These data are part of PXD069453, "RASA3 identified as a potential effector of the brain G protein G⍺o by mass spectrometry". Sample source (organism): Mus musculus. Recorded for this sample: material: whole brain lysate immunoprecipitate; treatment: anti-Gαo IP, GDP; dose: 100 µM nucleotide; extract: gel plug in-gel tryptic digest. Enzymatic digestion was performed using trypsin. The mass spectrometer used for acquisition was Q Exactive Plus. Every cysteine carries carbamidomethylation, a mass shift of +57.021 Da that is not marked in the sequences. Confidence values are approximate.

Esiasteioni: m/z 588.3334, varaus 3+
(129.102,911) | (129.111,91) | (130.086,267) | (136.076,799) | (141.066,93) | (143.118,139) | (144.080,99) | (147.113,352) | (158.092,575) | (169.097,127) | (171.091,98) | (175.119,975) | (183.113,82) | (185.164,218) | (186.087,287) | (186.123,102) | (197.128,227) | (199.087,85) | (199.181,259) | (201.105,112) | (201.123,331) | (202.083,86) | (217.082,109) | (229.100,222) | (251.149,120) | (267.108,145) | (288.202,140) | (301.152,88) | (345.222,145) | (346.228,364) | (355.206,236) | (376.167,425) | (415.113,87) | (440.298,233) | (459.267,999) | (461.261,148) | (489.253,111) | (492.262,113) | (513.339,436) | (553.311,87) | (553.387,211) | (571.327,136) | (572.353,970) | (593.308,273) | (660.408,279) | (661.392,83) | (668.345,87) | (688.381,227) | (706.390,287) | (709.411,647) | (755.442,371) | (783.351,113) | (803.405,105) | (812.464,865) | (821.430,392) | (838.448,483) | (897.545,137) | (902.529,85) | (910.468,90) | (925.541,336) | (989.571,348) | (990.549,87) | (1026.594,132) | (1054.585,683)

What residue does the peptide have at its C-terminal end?
Arginine (R).

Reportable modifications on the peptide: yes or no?
None.

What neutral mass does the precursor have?
Take the m/z, subtract 1.00728, multiply what remains by 3, and you get 1761.978 Da.

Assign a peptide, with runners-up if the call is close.
RVLAISDGIEHIGNLR [confident, 99%]

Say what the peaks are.
129.111 a1
158.092 y1-NH3
175.119 y1
183.113 internal-IS-H2O
201.123 internal-IS
251.149 internal-HI
267.108 internal-EH
288.202 y2
355.206 y6(2+)
440.298 b4
459.267 y4
553.387 b5
572.353 y5
709.411 y6
755.442 b7
812.464 b8
821.430 y7-NH3
838.448 y7
897.545 a9
925.541 b9
990.549 y9-H2O
1026.594 a10
1054.585 b10

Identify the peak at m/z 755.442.
At m/z 755.442: b7, corresponding to the first 7 residues (RVLAISD), charge 1+.

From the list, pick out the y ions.
y1, y2, y4, y5, y6 and y7.

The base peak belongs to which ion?
m/z 459.267, ion y4, the last 4 residues (GNLR), charge 1+.

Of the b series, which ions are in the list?
b4, b5, b7, b8, b9 and b10.